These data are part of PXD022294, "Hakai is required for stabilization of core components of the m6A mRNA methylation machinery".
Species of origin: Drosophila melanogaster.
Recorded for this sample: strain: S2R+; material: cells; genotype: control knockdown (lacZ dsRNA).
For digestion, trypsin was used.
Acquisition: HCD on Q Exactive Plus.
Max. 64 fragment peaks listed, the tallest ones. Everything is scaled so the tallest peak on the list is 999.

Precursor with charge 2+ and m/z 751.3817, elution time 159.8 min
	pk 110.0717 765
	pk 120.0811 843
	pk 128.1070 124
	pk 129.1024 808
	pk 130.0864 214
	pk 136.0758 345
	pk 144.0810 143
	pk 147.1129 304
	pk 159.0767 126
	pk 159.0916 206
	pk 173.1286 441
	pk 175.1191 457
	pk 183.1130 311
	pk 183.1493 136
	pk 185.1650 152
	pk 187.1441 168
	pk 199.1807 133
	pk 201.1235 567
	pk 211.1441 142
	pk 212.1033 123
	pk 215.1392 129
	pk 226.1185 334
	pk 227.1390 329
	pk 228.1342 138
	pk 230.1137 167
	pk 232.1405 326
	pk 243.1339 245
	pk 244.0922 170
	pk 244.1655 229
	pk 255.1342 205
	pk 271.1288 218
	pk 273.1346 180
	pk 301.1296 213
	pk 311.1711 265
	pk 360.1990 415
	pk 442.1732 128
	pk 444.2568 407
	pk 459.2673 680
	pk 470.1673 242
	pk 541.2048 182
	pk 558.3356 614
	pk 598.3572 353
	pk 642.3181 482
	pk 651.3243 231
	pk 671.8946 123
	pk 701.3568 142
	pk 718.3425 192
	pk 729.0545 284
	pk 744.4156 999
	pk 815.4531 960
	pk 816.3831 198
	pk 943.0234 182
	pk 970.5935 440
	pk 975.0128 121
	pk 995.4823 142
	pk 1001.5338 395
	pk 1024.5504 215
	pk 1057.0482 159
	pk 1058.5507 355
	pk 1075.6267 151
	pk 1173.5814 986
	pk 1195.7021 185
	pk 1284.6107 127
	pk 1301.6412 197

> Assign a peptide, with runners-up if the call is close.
{"VTQN[+0.9840]GWAWVVQGR": "99%"}

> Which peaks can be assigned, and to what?
744.4156: y6 | 1173.5814: y10 | 815.4531: y7 | 459.2673: y4 | 558.3356: y5 | 201.1235: b2 | 175.1191: y1 | 173.1286: a2 | 360.1990: y3 | 1001.5338: y8 | 1058.5507: y9 | 232.1405: y2 | 183.1130: b2-H2O | 311.1711: b3-H2O | 651.3243: y11++ | 159.0916: Imm-W | 1301.6412: y11 | 244.0922: int. QN[+0.9840] | 230.1137: int. TQ | 228.1342: int. VQ | 1284.6107: y11-NH3 | 212.1033: int. TQ-H2O

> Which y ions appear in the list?
y1, y2, y3, y4, y5, y6, y7, y8, y9, y10 and y11.

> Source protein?
Nuclear pore complex protein Nup133 (Nup133, Q9VCW3), residues 110 to 122.

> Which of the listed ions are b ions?
b2.